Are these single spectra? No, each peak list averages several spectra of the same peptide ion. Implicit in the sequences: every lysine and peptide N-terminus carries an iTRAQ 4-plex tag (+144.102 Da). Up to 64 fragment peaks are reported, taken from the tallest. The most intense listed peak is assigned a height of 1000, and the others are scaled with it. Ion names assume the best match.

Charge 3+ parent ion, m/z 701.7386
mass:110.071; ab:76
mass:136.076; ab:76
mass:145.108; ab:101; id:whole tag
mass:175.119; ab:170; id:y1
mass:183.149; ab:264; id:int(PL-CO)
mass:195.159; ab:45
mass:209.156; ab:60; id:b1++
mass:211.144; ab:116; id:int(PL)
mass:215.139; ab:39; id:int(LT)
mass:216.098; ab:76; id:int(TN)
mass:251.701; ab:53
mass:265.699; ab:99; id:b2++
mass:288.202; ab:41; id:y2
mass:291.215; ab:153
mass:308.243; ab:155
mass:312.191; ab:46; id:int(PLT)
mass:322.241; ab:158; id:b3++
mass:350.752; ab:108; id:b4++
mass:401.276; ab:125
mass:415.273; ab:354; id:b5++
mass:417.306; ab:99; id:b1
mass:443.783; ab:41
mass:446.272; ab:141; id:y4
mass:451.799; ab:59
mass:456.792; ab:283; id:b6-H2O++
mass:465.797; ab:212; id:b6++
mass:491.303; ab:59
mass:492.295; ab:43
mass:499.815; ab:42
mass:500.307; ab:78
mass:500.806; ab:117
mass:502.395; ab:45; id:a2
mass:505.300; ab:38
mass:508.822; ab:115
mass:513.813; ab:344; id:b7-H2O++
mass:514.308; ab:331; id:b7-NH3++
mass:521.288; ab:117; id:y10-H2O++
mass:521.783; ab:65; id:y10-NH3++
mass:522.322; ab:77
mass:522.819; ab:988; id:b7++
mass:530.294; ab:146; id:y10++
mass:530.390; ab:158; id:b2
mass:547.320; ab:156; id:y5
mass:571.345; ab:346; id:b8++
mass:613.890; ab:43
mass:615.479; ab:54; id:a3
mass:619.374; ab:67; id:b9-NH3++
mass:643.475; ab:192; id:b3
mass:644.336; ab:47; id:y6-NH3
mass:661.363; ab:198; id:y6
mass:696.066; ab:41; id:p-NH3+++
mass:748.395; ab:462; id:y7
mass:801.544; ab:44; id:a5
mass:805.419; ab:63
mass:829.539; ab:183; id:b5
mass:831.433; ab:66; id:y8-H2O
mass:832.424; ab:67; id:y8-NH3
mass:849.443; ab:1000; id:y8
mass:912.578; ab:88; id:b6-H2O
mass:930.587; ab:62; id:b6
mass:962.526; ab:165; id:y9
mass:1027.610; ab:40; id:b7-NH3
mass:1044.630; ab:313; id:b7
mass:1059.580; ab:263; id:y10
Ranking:
  KLIGETNPLTSNTGTIR [almost certain, 99%]
Formula: C85[13C]6H159N25[15N]2O29 | Calculated monoisotopic mass: 2102.1939 Da | Explained intensity: 85% | Order not shown by the fragments: G14-T15

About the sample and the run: Source species: Plasmodium falciparum. Fragmentation by HCD.